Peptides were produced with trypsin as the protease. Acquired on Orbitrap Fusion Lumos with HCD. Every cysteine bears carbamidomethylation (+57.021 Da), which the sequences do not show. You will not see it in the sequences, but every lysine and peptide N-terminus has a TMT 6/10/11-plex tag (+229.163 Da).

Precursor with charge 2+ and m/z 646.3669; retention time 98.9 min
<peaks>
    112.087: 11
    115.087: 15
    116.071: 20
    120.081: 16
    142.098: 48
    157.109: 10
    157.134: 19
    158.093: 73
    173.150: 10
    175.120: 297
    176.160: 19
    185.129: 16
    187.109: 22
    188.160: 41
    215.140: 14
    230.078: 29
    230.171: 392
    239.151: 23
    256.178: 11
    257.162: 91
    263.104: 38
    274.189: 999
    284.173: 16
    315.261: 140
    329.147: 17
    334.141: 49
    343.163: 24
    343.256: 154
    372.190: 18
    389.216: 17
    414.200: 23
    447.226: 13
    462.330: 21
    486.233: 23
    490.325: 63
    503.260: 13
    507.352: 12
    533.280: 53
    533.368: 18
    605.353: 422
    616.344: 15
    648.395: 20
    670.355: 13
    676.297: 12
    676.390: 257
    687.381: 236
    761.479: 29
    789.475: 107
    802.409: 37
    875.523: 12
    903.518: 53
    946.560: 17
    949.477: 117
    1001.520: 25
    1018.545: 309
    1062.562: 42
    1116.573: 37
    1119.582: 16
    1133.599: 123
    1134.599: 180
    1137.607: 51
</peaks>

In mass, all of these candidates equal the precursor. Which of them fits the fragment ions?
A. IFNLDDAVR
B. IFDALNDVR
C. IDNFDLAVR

B

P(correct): 0.99
Matched peaks:
y1: 175.120
y2: 274.189
y3: 389.216
y4: 503.260
y5: 616.344
y6: 687.381
y7: 802.409
y8: 949.477
b1: 343.256
b2: 490.325
b3: 605.353
b4: 676.390
b5: 789.475
b6: 903.518
b7: 1018.545
y1-H2O: 157.109
y1-NH3: 158.093
y2-H2O: 256.178
y2-NH3: 257.162
y3-NH3: 372.190
y4-NH3: 486.233
y6-NH3: 670.355
b7-NH3: 1001.520
a1: 315.261
a2: 462.330
a4: 648.395
a5: 761.479
a6: 875.523
AL-CO internal: 157.134
AL internal: 185.129
ND internal: 230.078
FD internal: 263.104
NDV internal: 329.147
FDA internal: 334.141
LND internal: 343.163
DALN internal: 414.200
FDAL internal: 447.226
immonium R-NH3: 112.087
immonium F: 120.081
intact tag: 230.171